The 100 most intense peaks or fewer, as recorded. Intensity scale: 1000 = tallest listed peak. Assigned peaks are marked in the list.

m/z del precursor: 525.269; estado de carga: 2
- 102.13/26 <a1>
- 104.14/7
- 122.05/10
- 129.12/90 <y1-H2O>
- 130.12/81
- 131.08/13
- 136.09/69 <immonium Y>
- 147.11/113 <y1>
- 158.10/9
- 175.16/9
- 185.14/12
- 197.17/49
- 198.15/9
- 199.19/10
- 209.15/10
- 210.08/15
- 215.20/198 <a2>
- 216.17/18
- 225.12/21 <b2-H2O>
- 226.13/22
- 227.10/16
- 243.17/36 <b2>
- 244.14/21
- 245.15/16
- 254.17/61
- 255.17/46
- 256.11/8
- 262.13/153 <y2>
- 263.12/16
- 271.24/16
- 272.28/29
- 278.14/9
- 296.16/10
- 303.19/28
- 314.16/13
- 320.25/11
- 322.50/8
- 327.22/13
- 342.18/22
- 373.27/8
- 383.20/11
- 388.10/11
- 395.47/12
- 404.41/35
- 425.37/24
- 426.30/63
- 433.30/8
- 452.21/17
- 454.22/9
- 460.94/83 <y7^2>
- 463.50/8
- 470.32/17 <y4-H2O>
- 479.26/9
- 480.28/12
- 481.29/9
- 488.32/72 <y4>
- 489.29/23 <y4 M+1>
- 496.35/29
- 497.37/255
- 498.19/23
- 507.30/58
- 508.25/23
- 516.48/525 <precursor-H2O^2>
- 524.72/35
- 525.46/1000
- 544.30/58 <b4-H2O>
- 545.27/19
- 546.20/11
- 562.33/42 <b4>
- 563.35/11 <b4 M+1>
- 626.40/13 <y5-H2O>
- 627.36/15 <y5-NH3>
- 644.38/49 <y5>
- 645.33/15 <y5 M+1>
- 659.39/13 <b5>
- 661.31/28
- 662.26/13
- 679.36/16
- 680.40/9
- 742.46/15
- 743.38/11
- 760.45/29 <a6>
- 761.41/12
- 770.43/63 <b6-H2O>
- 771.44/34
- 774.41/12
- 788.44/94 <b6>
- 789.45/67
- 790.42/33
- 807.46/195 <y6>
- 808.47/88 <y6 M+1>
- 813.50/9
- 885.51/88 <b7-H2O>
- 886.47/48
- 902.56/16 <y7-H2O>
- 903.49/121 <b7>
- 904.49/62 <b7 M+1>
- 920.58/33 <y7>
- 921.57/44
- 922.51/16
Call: ELYRPEDK 99%
Chemical formula: C46H72N12O16
Share of listed intensity explained: 48%
Bond coverage: 7 of 7
Taxon: Trypanosoma brucei
Order not shown by the fragments: none

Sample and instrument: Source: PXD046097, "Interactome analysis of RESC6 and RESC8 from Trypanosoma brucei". Species sampled: Trypanosoma brucei. Proteolytic enzyme: trypsin. The peptide ions were fragmented by HCD; the mass spectrometer was Orbitrap Fusion Lumos. Fragment tolerance: 0.5 m/z.